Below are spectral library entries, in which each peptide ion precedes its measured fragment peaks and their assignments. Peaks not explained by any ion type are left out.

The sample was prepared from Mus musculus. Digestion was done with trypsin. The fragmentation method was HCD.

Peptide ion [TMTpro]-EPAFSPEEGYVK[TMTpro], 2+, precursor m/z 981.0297
305.21 14 intact tag
356.14 5 internal-PEE
403.20 5 internal-PAFS
406.26 16 a1
434.26 100 b1
451.32 56 y1
550.39 21 y2
574.35 5 a3
602.35 20 b3
713.45 9 y3
721.42 10 a4
749.42 27 b4
764.41 12 y11++
770.47 24 y4
808.45 5 a5
818.44 6 b5-H2O
836.45 33 b5
899.52 12 y5
972.03 10 precursor-H2O++
1062.54 6 b7
1125.61 59 y7
1191.58 11 b8
1212.64 32 y8
1248.61 6 b9
1359.71 14 y9
1383.67 4 a10
1411.67 12 b10
1509.80 5 y11-H2O
1510.74 14 b11
1527.80 79 y11
Assignment confidence: confident, 99%

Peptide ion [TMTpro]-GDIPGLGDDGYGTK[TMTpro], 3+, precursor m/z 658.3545
136.08 44 imm Y
155.08 8 internal-PG
173.06 4 internal-GD
193.10 6 internal-GY-CO
221.09 3 internal-GY
268.17 3 internal-IPG
288.08 4 internal-GDD
296.19 5 y3-H2O++
305.21 3 intact tag
325.19 4 internal-PGLG
345.10 5 internal-GDDG
377.73 3 y4-H2O++
401.17 2 internal-LGDD
440.21 11 internal-PGLGD
451.32 38 y1
477.26 57 b2
552.37 22 y2
555.24 14 internal-PGLGDD
562.35 8 a3
590.35 100 b3
591.38 17 y3-H2O
609.39 92 y3
652.35 3 precursor-H2O+++
683.35 3 y11-H2O++
687.40 2 b4
692.36 6 y11++
744.42 56 b5
754.44 3 y4-H2O
772.45 12 y4
811.46 5 y5-H2O
829.47 10 y5
857.51 25 b6
914.53 6 b7
944.50 4 y6
1029.55 6 b8
1059.53 3 y7
1098.54 5 y8-H2O
1116.55 6 y8
1144.58 7 b9
1201.60 23 b10
Assignment confidence: confident, 99%

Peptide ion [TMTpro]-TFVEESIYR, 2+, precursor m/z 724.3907
120.08 7 imm F
136.08 40 imm Y
158.09 20 y1-NH3
175.12 100 y1
305.21 14 intact tag
321.16 53 y2-NH3
338.18 16 y2
378.27 6 a1
406.26 34 b1
451.27 6 y3
525.34 7 a2
538.30 97 y4
553.33 30 b2
649.33 6 y5-H2O
652.40 60 b3
667.34 80 y5
715.39 54 precursor-H2O++
781.44 73 b4
796.38 23 y6
882.49 7 a5
895.45 31 y7
910.48 59 b5
979.51 41 b6-H2O
997.52 73 b6
1042.52 70 y8
1082.60 10 a7
1092.59 33 b7-H2O
1110.60 33 b7
1273.65 29 b8
Assignment confidence: confident, 99%

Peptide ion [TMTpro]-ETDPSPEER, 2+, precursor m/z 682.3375
175.12 8 y1
227.10 2 internal-PE
287.13 1 y2-NH3
304.16 11 y2
434.26 4 b1
513.23 4 y4-NH3
530.26 2 y4
535.30 1 b2
650.33 62 b3
673.33 2 precursor-H2O++
696.33 2 y6-H2O
697.31 2 y6-NH3
714.34 100 y6
816.40 1 b5-H2O
834.42 5 b5
930.41 2 y8
1060.51 4 b7
1189.55 2 b8
Assignment confidence: confident, 99%

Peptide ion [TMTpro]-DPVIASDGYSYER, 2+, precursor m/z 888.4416
136.08 4 imm Y
158.09 2 y1-NH3
169.13 2 internal-PV-CO
175.12 10 y1
197.13 2 internal-PV
305.21 2 intact tag
420.24 51 b1
450.20 2 y3-NH3
467.23 1 y3
517.29 2 b2
554.26 1 y4
588.37 3 a3
616.36 8 b3
701.45 1 a4
729.45 7 b4
756.33 1 y6-H2O
774.34 46 y6
800.48 4 b5
879.43 4 precursor-H2O++
976.40 4 y8
1002.54 10 b7
1047.44 9 y9
1059.56 2 b8
1160.52 7 y10
1222.63 2 b9
1259.59 1 y11
1309.66 1 b10
1338.63 4 y12-H2O
1356.64 100 y12
1601.77 3 b12
Assignment confidence: confident, 99%